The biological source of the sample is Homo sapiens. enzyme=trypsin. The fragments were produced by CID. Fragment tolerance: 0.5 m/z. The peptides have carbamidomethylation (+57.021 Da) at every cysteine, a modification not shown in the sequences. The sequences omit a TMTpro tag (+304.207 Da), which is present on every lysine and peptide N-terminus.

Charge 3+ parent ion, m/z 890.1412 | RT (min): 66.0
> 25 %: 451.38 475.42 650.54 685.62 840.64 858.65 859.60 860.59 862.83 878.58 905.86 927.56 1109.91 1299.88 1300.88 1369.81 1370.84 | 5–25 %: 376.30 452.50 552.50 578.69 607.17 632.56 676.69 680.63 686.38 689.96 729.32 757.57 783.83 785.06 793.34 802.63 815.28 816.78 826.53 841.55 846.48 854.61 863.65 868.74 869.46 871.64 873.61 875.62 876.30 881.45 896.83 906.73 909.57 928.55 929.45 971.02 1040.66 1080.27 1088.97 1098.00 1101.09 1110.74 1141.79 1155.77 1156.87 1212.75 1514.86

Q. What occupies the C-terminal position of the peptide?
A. Lysine, written K.

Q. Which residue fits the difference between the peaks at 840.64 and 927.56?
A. Measured gap 86.92 versus residue mass 87.03: a match to serine (S).

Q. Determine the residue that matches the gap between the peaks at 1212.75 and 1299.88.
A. The observed gap, 87.13, agrees with the residue mass of serine (S), 87.03.

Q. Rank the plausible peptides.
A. AVPSAEPQAGSPMTLSCQTK
Confidence: 99%
Competing matches: none in contention

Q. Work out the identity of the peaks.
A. 376.30 b1, 451.38 y1, 452.50 y1 iso1, 475.42 b2, 552.50 y2, 607.17 b10++, 650.54 b11++, 680.63 y3, 685.62 y9++, 689.96 b12-H2O++, 729.32 y10++, 757.57 y11++, 793.34 y12++, 815.28 b14++, 840.64 y4, 859.60 b6, 860.59 b6 iso1, 862.83 b15-H2O++, 871.64 b15++, 905.86 y14++, 909.57 y5-H2O, 927.56 y5, 928.55 y5 iso1, 1040.66 y6, 1098.00 y18++, 1109.91 b19++, 1141.79 y7, 1155.77 b9, 1156.87 b9 iso1, 1212.75 b10, 1299.88 b11, 1300.88 b11 iso1, 1369.81 y9, 1370.84 y9 iso1

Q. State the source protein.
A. Fc receptor-like A (FCRLA, Q7L513), residues 176 to 195.

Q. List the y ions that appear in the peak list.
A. y1, y2, y3, y4, y5, y6, y7, y9, y10, y11, y12, y14 and y18.

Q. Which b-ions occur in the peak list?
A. b1, b2, b6, b9, b10, b11, b14, b15 and b19.